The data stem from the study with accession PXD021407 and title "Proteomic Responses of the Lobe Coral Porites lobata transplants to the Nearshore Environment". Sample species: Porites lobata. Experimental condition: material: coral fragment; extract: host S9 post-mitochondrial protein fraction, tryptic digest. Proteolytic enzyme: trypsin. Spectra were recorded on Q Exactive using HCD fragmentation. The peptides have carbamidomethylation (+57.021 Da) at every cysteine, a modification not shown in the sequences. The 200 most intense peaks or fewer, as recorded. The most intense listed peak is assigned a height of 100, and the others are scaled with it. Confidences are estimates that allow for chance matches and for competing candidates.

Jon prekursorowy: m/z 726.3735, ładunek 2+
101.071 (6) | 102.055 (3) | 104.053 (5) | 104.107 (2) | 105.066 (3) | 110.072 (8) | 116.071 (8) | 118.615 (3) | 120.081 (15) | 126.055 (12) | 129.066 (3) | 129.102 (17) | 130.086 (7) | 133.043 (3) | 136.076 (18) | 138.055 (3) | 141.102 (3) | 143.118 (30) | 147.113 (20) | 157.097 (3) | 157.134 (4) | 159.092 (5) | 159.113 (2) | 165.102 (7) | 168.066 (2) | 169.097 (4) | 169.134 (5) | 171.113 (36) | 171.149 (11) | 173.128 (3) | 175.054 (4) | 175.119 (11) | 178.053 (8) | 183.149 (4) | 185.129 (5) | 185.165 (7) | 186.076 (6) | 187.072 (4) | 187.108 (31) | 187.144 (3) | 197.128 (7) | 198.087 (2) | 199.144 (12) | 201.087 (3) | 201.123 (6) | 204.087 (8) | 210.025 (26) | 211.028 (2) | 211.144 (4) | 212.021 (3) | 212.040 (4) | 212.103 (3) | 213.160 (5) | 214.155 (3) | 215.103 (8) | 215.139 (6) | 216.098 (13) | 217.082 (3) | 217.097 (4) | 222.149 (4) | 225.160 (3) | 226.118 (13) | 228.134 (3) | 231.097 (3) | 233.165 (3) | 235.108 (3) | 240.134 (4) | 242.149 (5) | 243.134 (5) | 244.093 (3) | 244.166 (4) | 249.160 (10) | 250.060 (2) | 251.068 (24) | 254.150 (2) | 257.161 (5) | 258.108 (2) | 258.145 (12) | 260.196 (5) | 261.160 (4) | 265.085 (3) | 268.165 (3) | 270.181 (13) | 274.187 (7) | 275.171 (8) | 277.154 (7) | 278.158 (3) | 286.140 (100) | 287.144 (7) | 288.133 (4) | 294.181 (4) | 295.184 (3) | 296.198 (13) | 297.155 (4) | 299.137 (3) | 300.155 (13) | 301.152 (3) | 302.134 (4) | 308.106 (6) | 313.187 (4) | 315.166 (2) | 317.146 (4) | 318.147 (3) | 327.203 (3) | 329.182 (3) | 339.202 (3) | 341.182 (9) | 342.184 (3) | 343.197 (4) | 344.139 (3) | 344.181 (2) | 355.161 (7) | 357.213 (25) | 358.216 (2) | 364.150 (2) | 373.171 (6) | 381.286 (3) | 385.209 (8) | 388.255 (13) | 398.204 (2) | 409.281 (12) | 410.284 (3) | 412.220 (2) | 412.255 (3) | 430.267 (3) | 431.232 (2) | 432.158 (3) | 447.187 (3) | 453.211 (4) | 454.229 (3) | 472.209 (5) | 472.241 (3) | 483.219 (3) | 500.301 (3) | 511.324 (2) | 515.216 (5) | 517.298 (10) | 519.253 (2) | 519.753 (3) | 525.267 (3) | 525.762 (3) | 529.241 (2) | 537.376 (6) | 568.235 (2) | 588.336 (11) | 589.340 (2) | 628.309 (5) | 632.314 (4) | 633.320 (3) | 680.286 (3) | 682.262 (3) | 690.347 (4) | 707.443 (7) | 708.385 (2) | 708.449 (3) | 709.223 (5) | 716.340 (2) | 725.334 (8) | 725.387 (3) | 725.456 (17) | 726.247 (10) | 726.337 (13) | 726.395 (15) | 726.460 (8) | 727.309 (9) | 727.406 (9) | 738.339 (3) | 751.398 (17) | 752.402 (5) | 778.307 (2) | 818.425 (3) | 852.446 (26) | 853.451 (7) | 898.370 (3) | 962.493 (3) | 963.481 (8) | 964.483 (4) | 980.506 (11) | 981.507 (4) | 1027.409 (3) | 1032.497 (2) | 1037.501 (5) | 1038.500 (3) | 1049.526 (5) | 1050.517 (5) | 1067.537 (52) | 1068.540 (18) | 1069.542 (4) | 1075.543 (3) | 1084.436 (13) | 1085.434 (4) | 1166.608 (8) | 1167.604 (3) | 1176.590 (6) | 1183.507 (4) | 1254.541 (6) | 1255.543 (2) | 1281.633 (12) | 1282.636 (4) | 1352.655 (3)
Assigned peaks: 147.113 [y1], 275.171 [y2], 388.255 [y3], 517.298 [y4], 588.336 [y5], 751.398 [y6], 852.446 [y7], 980.506 [y8], 1067.537 [y9], 1166.608 [y10], 1281.633 [y11], 171.113 [b2], 286.140 [b3], 385.209 [b4], 472.241 [b5], 129.102 [y1-H2O], 130.086 [y1-NH3], 257.161 [y2-H2O], 962.493 [y8-H2O], 963.481 [y8-NH3], 1049.526 [y9-H2O], 1050.517 [y9-NH3], 525.267 [y9-H2O^2+], 525.762 [y9-NH3^2+], 632.314 [y11-H2O^2+], 454.229 [b5-H2O], 143.118 [a2], 258.145 [a3], 357.213 [a4], 159.113 [int. VS-CO], 169.097 [int. VS-H2O], 187.072 [int. AD], 187.108 [int. VS], 198.087 [int. SQ-H2O], 201.087 [int. AE], 214.155 [int. LQ-CO], 215.103 [int. DV], 215.139 [int. EL-CO], 216.098 [int. SQ], 235.108 [int. YA], 242.149 [int. LQ], 243.134 [int. EL], 297.155 [int. VSQ-H2O], 299.137 [int. SQT-H2O], 302.134 [int. DVS], 315.166 [int. VSQ], 317.146 [int. SQT], 364.150 [int. YAE], 373.171 [int. ADVS], 101.071 [imm Q], 102.055 [imm E], 136.076 [imm Y], 287.144 [b3 isotope], 358.216 [a4 isotope], 589.340 [y5 isotope], 752.402 [y6 isotope], 853.451 [y7 isotope], 964.483 [y8-NH3 isotope], 981.507 [y8 isotope], 1068.540 [y9 isotope], 1069.542 [y9 2nd isotope], 1167.604 [y10 isotope], 1282.636 [y11 isotope]
Candidate peptides:
1) VADVSQTYAELQK [0.99]
Calculated mass: 1450.7304 Da | Bond coverage: 11 of 12 | Order not shown by the fragments: V1-A2